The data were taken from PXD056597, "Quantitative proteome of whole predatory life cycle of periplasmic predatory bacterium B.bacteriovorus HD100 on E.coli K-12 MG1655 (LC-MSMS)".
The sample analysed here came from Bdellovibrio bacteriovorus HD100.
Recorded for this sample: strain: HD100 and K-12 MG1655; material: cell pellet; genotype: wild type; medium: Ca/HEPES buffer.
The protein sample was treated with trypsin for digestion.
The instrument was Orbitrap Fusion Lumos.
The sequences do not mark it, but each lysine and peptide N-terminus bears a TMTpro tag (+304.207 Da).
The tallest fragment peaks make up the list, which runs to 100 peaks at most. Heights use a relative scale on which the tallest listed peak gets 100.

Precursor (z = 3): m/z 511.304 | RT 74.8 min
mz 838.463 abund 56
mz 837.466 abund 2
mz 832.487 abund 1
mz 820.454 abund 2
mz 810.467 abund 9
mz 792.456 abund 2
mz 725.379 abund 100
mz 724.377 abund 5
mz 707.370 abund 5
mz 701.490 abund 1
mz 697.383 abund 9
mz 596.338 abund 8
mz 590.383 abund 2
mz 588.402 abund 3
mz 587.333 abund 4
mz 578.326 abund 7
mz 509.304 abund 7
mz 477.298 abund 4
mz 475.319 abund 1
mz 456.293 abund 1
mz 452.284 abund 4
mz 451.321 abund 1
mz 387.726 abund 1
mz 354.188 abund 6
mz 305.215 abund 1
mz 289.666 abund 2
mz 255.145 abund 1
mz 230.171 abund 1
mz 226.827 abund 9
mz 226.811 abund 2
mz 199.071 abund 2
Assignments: y4 at 456.293, y5 +M at 587.333, b2 +TA at 477.298, b3 +L at 590.383, b5 +QN at 832.487, y2-NH3 at 255.145, intact tag at 305.215
Best match: TALQNIMLAPR, probability 0.90
Chemical formula: C61[13C]7H119N17[15N]2O18S
Theoretical neutral mass: 1530.8877 Da
Bond coverage: 5 of 10
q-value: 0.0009
Protein: Similar to amino acid ABC transporter, ATP-binding protein (glnQ, Q6MPM5)
Protein positions: 93-103
Protein's organism: Bdellovibrio bacteriovorus
Observed mass: 1530.890 Da
Order not shown by the fragments: T1-A2, Q4-N5, L8-R11